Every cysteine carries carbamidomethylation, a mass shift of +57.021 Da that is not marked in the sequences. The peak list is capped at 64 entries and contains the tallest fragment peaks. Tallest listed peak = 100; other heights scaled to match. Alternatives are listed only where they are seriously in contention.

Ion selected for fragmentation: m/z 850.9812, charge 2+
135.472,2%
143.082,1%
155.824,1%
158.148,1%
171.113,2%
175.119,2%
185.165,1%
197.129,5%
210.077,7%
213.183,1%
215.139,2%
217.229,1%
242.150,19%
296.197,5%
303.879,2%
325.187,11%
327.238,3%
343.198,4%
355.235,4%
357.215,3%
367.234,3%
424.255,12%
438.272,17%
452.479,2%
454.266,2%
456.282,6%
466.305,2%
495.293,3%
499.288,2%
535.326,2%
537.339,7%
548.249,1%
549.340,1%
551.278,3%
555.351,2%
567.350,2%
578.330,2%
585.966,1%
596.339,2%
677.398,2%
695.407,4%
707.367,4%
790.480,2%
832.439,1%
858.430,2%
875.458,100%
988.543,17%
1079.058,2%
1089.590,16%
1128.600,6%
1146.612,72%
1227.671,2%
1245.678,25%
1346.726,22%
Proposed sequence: AAVLTVGTLPAGVTSTSR, high, 99%
Elemental formula: C73H129N21O25
Calculated monoisotopic mass: 1699.9468 Da
Error: +0.6 ppm
Share of listed intensity explained: 84%
Bond coverage: 11 of 17
Species: Candidatus Nitrosocaldus
Measured neutral mass: 1699.948 Da
Cleavage: one end was not made by the enzyme
Ion assignments: 143.082 is b2, 171.113 is int(AV), 175.119 is y1, 197.129 is int(LT-H2O), 215.139 is int(LT), 242.150 is b3, 325.187 is int(PAGV), 327.238 is a4, 355.235 is b4, 438.272 is b5-H2O, 456.282 is b5, 537.339 is b6-H2O, 551.278 is y5, 555.351 is b6, 695.407 is b8-H2O, 707.367 is y7, 858.430 is y9-NH3, 875.458 is y9, 988.543 is y10, 1089.590 is y11, 1128.600 is y12-H2O, 1146.612 is y12, 1227.671 is y13-H2O, 1245.678 is y13, 1346.726 is y14

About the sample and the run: The biological source of the sample is Candidatus Nitrosocaldus cavascurensis. The proteins were cleaved with trypsin. Acquisition instrument: Q Exactive HF. Where isotope peaks gave a fragment's charge, it was converted to its singly charged m/z.